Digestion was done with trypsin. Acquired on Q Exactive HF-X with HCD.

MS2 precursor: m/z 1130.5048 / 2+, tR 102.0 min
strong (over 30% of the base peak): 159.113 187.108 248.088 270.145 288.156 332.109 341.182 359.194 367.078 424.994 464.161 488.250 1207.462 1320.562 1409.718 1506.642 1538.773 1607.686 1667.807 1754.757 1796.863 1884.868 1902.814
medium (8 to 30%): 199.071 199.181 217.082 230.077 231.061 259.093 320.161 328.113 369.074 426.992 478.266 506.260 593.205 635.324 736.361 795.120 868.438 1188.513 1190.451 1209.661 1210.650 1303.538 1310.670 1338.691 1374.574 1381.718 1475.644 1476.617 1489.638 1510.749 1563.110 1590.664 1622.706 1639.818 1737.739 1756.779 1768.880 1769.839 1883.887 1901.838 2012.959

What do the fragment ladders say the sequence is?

The precursor, m/z 1130.5048 with charge state 2+, has neutral mass 2258.995 Da.

y ions read from the C-terminal end; the starting point is water plus a proton (19.018):
y2 248.088: +229.070 = a gap, perhaps D + N
y4 464.161: +216.073 = a gap, perhaps D + T, or E + S
y5 593.205: +129.044 = E
y? 1207.462: +614.257 = unidentified residues
y? 1320.562: +113.100 = L/I
y? 1506.642: +186.080 = W
y? 1607.686: +101.044 = T
y? 1754.757: +147.071 = F
y? 1901.838: +147.081 = F
From the end of the y ladder to the whole peptide (MH+): 358.16 = unidentified residues

b-ion series, N-terminus onward, starting at 1.007 (a proton):
b2 187.108: +186.101 = a gap, perhaps S + V
b3 288.156: +101.048 = T
b4 359.194: +71.038 = A
b5 506.260: +147.066 = F
b? 1338.691: +832.431 = unidentified residues
b? 1409.718: +71.027 = A
b? 1538.773: +129.055 = E
b? 1667.807: +129.034 = E
b? 1796.863: +129.056 = E
b? 1883.887: +87.024 = S
Spacing between the final b ion and MH+ minus water: 358.10 = unidentified residues

Across the two ladders, b 1338.691 to the complement of y 1207.462: 285.14 = a gap, perhaps E + R, or V + W
Across the two ladders, b 1883.887 to the complement of y 248.088: 129.03 = E

Combined: (186.101 Da)TAFFTWL(285.14 Da)AEEESE(229.070 Da). These steps give only the mass of each gap. L stands for leucine or isoleucine, which have the same mass.

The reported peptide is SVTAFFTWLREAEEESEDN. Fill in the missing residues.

186.101: SV, 186.100 by calculation
285.14: RE, 285.144 by calculation
229.070: DN, 229.070 by calculation
Total: 2258.997 Da calculated, 2258.995 Da from the precursor.

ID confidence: 99%
Matched peaks:
  248.088 y2
  464.161 y4
  593.205 y5
  1207.462 y10
  1320.562 y11
  1506.642 y12
  1607.686 y13
  1754.757 y14
  1901.838 y15
  187.108 b2
  288.156 b3
  359.194 b4
  506.260 b5
  1209.661 b10
  1338.691 b11
  1409.718 b12
  1538.773 b13
  1667.807 b14
  1796.863 b15
  1883.887 b16
  2012.959 b17
  230.077 y2-H2O
  231.061 y2-NH3
  1190.451 y10-NH3
  1303.538 y11-NH3
  1590.664 y13-NH3
  1737.739 y14-NH3
  270.145 b3-H2O
  341.182 b4-H2O
  488.250 b5-H2O
  635.324 b6-H2O
  736.361 b7-H2O
  159.113 a2
  478.266 a5
  1639.818 a14
  199.071 int ES-H2O
  217.082 int ES
  259.093 int EE
  320.161 int TAF
  332.109 int SED